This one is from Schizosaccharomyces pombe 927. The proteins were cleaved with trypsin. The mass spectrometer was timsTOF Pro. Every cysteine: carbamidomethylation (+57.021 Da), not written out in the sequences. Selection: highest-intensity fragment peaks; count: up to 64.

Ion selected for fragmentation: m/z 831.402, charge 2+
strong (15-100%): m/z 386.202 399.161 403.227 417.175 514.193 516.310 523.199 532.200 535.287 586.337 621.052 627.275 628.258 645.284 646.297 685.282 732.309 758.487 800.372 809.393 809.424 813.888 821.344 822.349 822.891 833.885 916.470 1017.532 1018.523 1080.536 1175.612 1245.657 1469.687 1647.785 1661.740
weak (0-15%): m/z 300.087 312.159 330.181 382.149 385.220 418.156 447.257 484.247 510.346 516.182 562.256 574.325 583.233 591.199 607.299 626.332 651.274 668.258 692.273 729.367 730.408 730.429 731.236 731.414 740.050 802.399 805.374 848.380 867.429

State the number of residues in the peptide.
Residues: 15.

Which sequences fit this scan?
NTNSDITGEDVLQQK
Estimated confidence: almost certain, 99%

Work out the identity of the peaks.
385.220 is y3-H2O+ | 386.202 is y3-NH3+ | 399.161 is b4-H2O+ | 403.227 is y3+ | 417.175 is b4+ | 418.156 is internal-TNSD | 514.193 is b5-H2O+ | 516.310 is y4+ | 532.200 is b5+ | 627.275 is b6-H2O+ | 628.258 is b6-NH3+ | 645.284 is b6+ | 730.408 is y6+ | 822.891 is p-NH3++ | 916.470 is y8+ | 1017.532 is y9+ | 1245.657 is y11+

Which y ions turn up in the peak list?
y3, y4, y6, y8, y9 and y11.